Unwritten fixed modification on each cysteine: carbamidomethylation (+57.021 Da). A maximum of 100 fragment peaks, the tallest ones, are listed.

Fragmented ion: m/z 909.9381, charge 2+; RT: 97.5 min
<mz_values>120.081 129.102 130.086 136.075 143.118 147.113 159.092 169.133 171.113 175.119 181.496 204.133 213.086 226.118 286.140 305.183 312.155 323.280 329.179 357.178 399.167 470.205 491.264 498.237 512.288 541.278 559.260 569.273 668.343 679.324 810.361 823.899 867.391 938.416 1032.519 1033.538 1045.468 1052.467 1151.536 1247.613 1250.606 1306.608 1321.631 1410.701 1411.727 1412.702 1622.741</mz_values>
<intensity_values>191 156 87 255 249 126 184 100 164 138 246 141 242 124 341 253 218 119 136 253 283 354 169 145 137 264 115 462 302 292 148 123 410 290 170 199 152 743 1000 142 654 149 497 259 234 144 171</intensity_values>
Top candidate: VPDWAVVNAGMGMWTGK (confidence 0.99)
PTMs: none; Elemental formula: C82H123N21O22S2; Mass error: +1.3 ppm; Intensity explained: 69%; Backbone bonds with an ion: 14 of 16; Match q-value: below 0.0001; From protein: Rhoptry neck protein RON5 (RON5, S8ERS3); Position in protein: 1482-1498; Organism: Toxoplasma gondii; Precursor neutral mass: 1817.862 Da; Residues whose order the peaks leave open: V1-P2, G12-M13
Interpreted peaks: y1-H2O = 129.102, y1-NH3 = 130.086, int AV-CO = 143.118, y1 = 147.113, W immonium = 159.092, a2 = 169.133, int AV = 171.113, y2 = 204.133, int PD = 213.086, y3 = 305.183, b3 = 312.155, int PDW = 399.167, int PDWA = 470.205, y4 = 491.264, b4 = 498.237, a5 = 541.278, b5 = 569.273, b6 = 668.343, y6 = 679.324, y7 = 810.361, y8 = 867.391, y9 = 938.416, y10 = 1052.467, y11 = 1151.536, y12 = 1250.606, y13 = 1321.631, y15 = 1622.741

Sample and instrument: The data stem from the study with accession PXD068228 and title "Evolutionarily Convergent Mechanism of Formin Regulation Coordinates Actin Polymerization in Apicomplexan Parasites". The origin of the sample is Toxoplasma gondii ME49. Conditions of this sample: strain: ME49; extract: in-gel tryptic digest. The protein sample was treated with trypsin for digestion. Note that the instrument was Orbitrap Eclipse.